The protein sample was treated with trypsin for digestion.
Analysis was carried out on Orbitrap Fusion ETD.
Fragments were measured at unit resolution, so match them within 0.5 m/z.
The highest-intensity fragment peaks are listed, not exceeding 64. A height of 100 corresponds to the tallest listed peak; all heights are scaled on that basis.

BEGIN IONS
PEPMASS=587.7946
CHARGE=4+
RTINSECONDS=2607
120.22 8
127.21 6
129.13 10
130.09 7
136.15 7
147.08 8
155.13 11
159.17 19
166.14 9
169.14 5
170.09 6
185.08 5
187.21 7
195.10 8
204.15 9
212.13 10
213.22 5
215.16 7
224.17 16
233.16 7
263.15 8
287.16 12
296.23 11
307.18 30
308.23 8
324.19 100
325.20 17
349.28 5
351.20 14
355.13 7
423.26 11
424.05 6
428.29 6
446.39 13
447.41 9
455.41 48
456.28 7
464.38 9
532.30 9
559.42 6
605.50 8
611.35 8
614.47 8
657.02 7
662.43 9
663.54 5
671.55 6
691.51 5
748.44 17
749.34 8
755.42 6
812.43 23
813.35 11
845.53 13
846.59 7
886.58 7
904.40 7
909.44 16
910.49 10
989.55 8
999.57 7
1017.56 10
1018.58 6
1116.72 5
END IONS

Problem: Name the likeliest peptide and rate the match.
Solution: WHPEKPYGMTLVPGGSFIM[Oxidation]GK 0.99

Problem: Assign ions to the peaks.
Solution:
324.19 b2
455.41 y9^2
307.18 b2-NH3
812.43 y8
159.17 imm. W
909.44 y9
351.20 y3
813.35 y8 isotope
296.23 a2
129.13 y1-H2O
204.15 y2
464.38 y4
532.30 b4-H2O or b14^3
147.08 y1
120.22 imm. F
614.47 b10^2
611.35 y5
187.21 y2-NH3
999.57 b18^2
136.15 imm. Y
755.42 y7

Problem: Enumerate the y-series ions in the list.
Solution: y1, y2, y3, y4, y5, y7, y8 and y9.

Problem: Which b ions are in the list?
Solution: b2, b10 and b18.